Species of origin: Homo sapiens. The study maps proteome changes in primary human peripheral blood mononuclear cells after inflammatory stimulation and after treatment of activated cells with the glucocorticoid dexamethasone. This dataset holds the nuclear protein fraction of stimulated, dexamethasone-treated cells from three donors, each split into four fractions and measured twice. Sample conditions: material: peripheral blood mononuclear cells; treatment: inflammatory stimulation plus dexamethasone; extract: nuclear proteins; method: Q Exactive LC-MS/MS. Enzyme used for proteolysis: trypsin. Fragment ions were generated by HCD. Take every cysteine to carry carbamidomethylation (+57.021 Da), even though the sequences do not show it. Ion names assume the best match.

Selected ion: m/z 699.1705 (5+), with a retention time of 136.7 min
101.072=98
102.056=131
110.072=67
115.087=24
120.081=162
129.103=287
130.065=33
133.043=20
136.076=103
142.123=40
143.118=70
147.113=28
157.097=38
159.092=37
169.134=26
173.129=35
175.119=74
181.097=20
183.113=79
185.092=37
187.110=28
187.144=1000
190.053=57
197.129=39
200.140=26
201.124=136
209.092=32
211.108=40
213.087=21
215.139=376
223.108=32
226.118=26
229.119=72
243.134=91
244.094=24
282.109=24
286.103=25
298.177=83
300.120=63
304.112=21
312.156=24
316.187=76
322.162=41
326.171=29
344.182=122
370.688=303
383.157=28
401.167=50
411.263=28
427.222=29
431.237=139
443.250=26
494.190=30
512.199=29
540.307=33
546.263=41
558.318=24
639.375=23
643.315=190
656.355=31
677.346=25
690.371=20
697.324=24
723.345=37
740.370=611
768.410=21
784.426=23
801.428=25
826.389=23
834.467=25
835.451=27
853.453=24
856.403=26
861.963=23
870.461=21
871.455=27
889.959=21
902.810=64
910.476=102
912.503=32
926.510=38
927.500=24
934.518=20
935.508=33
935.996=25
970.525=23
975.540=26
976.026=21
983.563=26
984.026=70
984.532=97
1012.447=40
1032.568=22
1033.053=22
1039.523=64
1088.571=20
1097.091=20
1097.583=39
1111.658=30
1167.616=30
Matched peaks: 175.119 -> y1, 431.237 -> y3, 546.263 -> y4, 643.315 -> y5, 322.162 -> y5++, 740.370 -> y6, 370.688 -> y6++, 853.453 -> y7, 910.476 -> y8, 1039.523 -> y9, 1167.616 -> y10, 861.963 -> y15++, 975.540 -> y17++, 1032.568 -> y18++, 1097.091 -> y19++, 870.461 -> y23+++, 902.810 -> y24+++, 215.139 -> b2, 316.187 -> b3, 558.318 -> b5, 723.345 -> y6-NH3, 835.451 -> y7-H2O, 1088.571 -> y19-NH3++, 197.129 -> b2-H2O, 298.177 -> b3-H2O, 411.263 -> b4-H2O, 540.307 -> b5-H2O, 639.375 -> b6-H2O, 768.410 -> b7-H2O, 976.026 -> b18-H2O++, 1033.053 -> b19-NH3++, 187.144 -> a2, 157.097 -> internal-PS-CO, 185.092 -> internal-PS, 200.140 -> internal-KA, 201.124 -> internal-EV-CO, 211.108 -> internal-EV-H2O, 213.087 -> internal-PD, 229.119 -> internal-EV, 243.134 -> internal-LE, 244.094 -> internal-EN, 282.109 -> internal-PSD-H2O, 286.103 -> internal-SDT-H2O, 300.120 -> internal-PSD, 304.112 -> internal-SDT, 326.171 -> internal-VEP, 344.182 -> internal-TLE, 401.167 -> internal-PSDT, 443.250 -> internal-TLEV, 101.072 -> imm Q, 102.056 -> imm E, 1097.583 -> y19++ isotope
Possible peptides:
- TITLEVEPSDTIENVKAKIQDKEGIPPDQQR (99%)
Formula: C150H251N41O54; Precursor error: +0.2 ppm; Explained intensity: 70%; Backbone bonds with an ion: 18 of 30; Measured neutral mass: 3490.816 Da; Residues the ladder does not order: T1-I2, L4-E5, V6-E7, S9-I12, V15-K16, A17-D21